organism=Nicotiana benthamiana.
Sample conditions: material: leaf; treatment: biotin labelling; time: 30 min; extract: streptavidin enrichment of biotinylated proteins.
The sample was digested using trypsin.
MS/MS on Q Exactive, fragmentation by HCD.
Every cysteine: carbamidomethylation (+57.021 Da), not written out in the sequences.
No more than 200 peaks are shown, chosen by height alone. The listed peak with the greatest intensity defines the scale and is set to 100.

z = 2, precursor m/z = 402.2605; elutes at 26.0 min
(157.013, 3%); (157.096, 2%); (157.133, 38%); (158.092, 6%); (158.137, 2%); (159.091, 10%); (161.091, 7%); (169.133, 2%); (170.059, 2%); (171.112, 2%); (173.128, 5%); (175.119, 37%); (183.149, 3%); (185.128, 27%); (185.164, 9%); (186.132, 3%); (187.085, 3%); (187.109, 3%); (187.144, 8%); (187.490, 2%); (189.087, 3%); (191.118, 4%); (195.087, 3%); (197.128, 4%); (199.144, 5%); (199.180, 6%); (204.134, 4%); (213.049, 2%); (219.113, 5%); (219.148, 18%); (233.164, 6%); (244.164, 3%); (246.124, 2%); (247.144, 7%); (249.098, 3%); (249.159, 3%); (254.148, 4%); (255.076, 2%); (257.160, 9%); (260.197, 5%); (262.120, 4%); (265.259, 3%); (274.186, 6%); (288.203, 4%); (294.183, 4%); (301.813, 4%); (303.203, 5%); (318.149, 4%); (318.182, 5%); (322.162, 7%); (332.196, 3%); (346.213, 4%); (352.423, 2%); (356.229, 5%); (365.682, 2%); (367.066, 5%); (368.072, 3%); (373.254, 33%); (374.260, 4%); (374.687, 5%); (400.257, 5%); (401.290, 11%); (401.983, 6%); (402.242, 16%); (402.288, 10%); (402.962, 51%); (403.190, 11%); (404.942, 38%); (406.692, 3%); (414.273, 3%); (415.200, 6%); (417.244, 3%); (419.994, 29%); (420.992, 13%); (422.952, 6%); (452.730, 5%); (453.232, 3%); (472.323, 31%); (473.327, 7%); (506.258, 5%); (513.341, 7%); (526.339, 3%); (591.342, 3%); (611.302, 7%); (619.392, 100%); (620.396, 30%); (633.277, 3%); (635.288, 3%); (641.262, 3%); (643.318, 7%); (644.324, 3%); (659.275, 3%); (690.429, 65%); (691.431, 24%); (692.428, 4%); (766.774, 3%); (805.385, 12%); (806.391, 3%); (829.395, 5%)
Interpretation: IAFVVVR (98%)
Elemental formula: C39H66N10O8
Matched intensity: 51%
Bonds covered: 6 of 6
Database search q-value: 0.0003
Neutral mass: 802.506 Da
Order not fixed by the main ion series: none
Peaks accounted for: a2 157.133, y1-NH3 158.092, a2 13C 158.137, y1 175.119, b2 185.128, b2 13C 186.132, int(AF-CO) 191.118, int(VV) 199.144, int(AF) 219.113, int(FV-CO) 219.148, int(FV) 247.144, y2-NH3 257.160, y2 274.186, int(AFV) 318.182, b3 332.196, int(FVV) 346.213, y3-NH3 356.229, y3 373.254, y3 13C 374.260, y4 472.323, y4 13C 473.327, y5 619.392, y5 13C 620.396, y6 690.429, y6 13C 691.431, y6 13C2 692.428